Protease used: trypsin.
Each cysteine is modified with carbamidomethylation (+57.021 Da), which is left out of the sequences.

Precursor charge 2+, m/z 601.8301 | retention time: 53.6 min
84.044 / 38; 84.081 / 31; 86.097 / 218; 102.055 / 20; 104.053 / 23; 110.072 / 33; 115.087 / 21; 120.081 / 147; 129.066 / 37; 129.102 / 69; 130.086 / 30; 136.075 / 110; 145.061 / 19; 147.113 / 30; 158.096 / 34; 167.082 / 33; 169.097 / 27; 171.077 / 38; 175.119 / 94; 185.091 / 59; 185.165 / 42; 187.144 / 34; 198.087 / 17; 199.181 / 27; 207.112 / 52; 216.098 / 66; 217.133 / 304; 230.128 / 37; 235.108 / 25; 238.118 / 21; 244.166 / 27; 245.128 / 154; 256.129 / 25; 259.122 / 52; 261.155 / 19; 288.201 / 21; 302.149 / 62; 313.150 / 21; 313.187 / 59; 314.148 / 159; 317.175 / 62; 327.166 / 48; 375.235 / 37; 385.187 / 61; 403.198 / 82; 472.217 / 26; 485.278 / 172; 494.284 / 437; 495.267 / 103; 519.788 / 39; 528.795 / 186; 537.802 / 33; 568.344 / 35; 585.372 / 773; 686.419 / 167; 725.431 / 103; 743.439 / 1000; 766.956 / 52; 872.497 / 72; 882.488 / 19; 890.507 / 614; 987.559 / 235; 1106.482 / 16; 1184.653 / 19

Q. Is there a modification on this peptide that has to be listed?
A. Modifications to report: none.

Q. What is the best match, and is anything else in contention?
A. AGSPFGTPLSIR
Confidence: very high

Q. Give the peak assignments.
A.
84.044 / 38 ?; 84.081 / 31 ?; 86.097 / 218 imm L/I; 102.055 / 20 ?; 104.053 / 23 ?; 110.072 / 33 ?; 115.087 / 21 ?; 120.081 / 147 imm F; 129.066 / 37 b2+; 129.102 / 69 ?; 130.086 / 30 ?; 136.075 / 110 ?; 145.061 / 19 int. GS; 147.113 / 30 ?; 158.096 / 34 ?; 167.082 / 33 int. SP-H2O; 169.097 / 27 ?; 171.077 / 38 ?; 175.119 / 94 y1+; 185.091 / 59 int. SP; 185.165 / 42 ?; 187.144 / 34 ?; 198.087 / 17 b3-H2O+; 199.181 / 27 ?; 207.112 / 52 ?; 216.098 / 66 b3+; 217.133 / 304 int. PF-CO; 230.128 / 37 ?; 235.108 / 25 ?; 238.118 / 21 int. GTP-H2O; 244.166 / 27 ?; 245.128 / 154 int. PF; 256.129 / 25 int. GTP; 259.122 / 52 ?; 261.155 / 19 ?; 288.201 / 21 y2+; 302.149 / 62 int. PFG; 313.150 / 21 b4+; 313.187 / 59 ?; 314.148 / 159 ?; 317.175 / 62 ?; 327.166 / 48 ?; 375.235 / 37 y3+; 385.187 / 61 ?; 403.198 / 82 int. PFGT; 472.217 / 26 ?; 485.278 / 172 y9-H2O++; 494.284 / 437 y9++; 495.267 / 103 ?; 519.788 / 39 ?; 528.795 / 186 y10-H2O++; 537.802 / 33 y10++; 568.344 / 35 y5-NH3+; 585.372 / 773 y5+; 686.419 / 167 y6+; 725.431 / 103 y7-H2O+; 743.439 / 1000 y7+; 766.956 / 52 ?; 872.497 / 72 y8-H2O+; 882.488 / 19 ?; 890.507 / 614 y8+; 987.559 / 235 y9+; 1106.482 / 16 ?; 1184.653 / 19 ?